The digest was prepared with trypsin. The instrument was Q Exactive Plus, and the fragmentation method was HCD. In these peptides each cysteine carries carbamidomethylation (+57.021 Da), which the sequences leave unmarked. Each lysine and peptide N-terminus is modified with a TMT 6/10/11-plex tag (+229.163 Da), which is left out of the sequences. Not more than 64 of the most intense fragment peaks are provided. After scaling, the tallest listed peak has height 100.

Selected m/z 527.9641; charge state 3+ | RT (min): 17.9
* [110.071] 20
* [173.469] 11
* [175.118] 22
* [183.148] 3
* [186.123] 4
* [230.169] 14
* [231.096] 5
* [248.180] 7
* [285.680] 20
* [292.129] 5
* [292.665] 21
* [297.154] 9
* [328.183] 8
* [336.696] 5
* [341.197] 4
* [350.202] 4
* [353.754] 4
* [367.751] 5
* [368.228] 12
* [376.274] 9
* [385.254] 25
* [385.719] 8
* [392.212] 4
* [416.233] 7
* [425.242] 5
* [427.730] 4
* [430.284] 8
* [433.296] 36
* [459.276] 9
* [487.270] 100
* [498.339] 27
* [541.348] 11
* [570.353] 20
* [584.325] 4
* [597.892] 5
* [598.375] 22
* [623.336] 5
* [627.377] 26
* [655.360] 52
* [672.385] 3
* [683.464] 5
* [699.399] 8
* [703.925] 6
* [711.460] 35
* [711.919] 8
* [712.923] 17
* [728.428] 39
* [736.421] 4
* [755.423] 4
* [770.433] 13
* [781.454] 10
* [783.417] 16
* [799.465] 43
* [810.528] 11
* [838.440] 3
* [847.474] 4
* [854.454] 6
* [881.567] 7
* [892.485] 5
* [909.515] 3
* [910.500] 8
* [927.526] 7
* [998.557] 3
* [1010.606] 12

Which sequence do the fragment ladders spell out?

Precursor m/z = 527.9641, charge = 3+, neutral mass = 1580.870 Da.

y ions: C-terminus first, starting mass water plus a proton (19.018):
y1 175.118: +156.100 = R
y3 385.254: +210.136 = possibly L/I + P
y4 498.339: +113.085 = L/I
y5 627.377: +129.038 = E
y6 728.428: +101.051 = T
y7 799.465: +71.037 = A
y8 927.526: +128.061 = Q
y9 998.557: +71.031 = A
From: last y ion; to: whole peptide (MH+); difference: 583.32 = a gap that this step does not resolve

b ladder, read from the N-terminal end, beginning with a proton (1.007):
b? 416.233: +415.226 = possibly W, or A + D, or E + G, after taking off the terminal +229.16
b? 487.270: +71.037 = A
b? 584.325: +97.055 = P
b? 655.360: +71.035 = A
b? 783.417: +128.057 = Q
b? 854.454: +71.037 = A

Sequence with mass gaps: (415.226 Da)APAQATEL(210.136 Da)R. Read L as L or I.

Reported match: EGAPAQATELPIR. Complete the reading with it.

- [+229.1629]-EG: calculated 415.227, observed 415.226
- PI: calculated 210.137, observed 210.136
Total: 1580.873 Da calculated, 1580.870 Da from the precursor.

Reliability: confident
Peak annotations: b3 487.270 | b5 655.360 | y7 799.465 | y6 728.428 | y4 498.339 | y5 627.377 | y3 385.254 | y1 175.118 | b6 783.417 | whole tag 230.169 | y3-NH3 368.228 | y7-H2O 781.454 | a3 459.276 | internal PAQ 297.154 | y8-NH3 910.500 | b2 416.233 | y8 927.526 | b7 854.454 | internal TE 231.096 | b4 584.325 | a6 755.423 | y9 998.557 | y8-H2O 909.515